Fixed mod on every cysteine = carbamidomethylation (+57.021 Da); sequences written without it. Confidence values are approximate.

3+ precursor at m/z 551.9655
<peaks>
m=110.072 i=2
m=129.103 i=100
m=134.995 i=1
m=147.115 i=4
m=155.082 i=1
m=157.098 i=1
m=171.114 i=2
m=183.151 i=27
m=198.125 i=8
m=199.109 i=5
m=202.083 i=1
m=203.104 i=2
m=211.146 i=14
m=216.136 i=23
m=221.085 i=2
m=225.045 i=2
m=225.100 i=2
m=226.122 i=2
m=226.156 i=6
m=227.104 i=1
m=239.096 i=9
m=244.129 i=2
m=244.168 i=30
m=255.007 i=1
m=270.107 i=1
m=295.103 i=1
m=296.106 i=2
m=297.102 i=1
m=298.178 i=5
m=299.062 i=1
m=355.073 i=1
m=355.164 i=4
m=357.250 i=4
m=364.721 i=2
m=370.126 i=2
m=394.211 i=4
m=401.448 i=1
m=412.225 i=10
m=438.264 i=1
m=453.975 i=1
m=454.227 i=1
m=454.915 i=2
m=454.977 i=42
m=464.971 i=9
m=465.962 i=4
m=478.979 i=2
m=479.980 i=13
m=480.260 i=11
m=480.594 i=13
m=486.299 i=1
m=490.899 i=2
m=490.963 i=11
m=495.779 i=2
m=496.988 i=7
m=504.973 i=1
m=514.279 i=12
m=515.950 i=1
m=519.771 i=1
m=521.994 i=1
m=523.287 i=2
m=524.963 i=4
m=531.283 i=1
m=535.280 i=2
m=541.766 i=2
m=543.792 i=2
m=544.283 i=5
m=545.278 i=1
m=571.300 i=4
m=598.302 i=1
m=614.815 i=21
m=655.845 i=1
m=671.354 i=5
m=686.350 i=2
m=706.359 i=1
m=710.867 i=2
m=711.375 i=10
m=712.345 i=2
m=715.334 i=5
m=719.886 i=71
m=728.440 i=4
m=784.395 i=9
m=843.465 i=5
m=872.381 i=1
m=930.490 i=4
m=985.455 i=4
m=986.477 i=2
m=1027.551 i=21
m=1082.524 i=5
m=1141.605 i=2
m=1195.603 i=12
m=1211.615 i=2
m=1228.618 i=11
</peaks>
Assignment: SKPISNPSDNKELPK, firm, 99%
Precursor mass error: +0.8 ppm | Intensity explained: 61% | Bonds covered: 12 of 14 | Protein: Trans-Golgi network integral membrane protein 2 (TGOLN2, O43493) | Observed mass: 1652.875 Da
Matched peaks:
  129.10 y1-H2O
  147.12 y1
  157.10 b3^2+
  198.13 b2-H2O
  199.11 b2-NH3
  216.14 b2
  226.16 y2-H2O
  244.17 y2
  298.18 internal PIS
  357.25 y3
  364.72 y6^2+
  412.23 internal PISN
  480.26 y13^3+
  480.59 y13^3+ isotope
  486.30 y4
  514.28 y9^2+
  571.30 y10^2+
  614.82 y11^2+
  671.35 y12^2+
  711.38 y13-NH3^2+
  719.89 y13^2+
  728.44 y6
  843.47 y7
  930.49 y8
  1027.55 y9
  1141.61 y10
  1211.62 y11-NH3
  1228.62 y11

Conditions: The origin of the sample is Homo sapiens. Peptide fragmentation: HCD.